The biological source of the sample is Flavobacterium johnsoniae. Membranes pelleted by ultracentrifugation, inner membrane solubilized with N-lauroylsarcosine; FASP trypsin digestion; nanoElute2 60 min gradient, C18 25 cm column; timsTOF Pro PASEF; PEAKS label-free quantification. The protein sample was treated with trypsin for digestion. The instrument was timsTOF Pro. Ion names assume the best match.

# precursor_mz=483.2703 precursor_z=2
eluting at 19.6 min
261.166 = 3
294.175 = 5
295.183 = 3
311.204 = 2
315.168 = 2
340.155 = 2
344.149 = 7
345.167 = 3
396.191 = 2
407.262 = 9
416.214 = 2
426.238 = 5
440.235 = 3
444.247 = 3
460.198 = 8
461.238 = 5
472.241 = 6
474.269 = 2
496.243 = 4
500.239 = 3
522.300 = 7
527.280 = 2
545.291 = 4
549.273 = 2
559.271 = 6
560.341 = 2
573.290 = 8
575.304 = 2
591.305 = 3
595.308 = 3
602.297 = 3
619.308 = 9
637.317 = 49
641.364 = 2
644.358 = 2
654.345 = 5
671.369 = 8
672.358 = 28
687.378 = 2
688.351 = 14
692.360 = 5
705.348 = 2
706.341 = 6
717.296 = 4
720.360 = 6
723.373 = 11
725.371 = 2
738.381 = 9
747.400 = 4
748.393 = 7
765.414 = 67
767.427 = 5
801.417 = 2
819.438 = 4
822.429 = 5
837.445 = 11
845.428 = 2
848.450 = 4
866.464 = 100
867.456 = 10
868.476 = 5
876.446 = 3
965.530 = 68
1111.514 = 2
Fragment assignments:
m/z 311.204: b3-H2O
m/z 344.149: int. DDI
m/z 407.262: y3
m/z 426.238: b4-H2O
m/z 444.247: b4
m/z 472.241: int. KDDI
m/z 474.269: prec-H2O²⁺
m/z 522.300: y4
m/z 559.271: b5
m/z 619.308: y5-H2O
m/z 637.317: y5
m/z 654.345: b6-H2O
m/z 672.358: b6
m/z 747.400: y6-H2O
m/z 748.393: y6-NH3
m/z 765.414: y6
m/z 801.417: b7-H2O
m/z 819.438: b7
m/z 848.450: y7-H2O
m/z 866.464: y7
m/z 965.530: prec
Candidate peptides:
1) VTKDDIFK, probability 99%
Mods: none | Share of listed intensity explained: 67% | Bonds covered: 7 of 7 | From protein: Dihydrolipoamide acetyltransferase component of pyruvate dehydrogenase complex (SAMN05444388_102569, A0A1M5JJQ7) | Position in protein: 156-163 | Order not fixed by the main ion series: none
Probably mixed in: KIQVSDFK (2+), giving y4 496.243, y5 595.308, b6 671.369, y6 723.373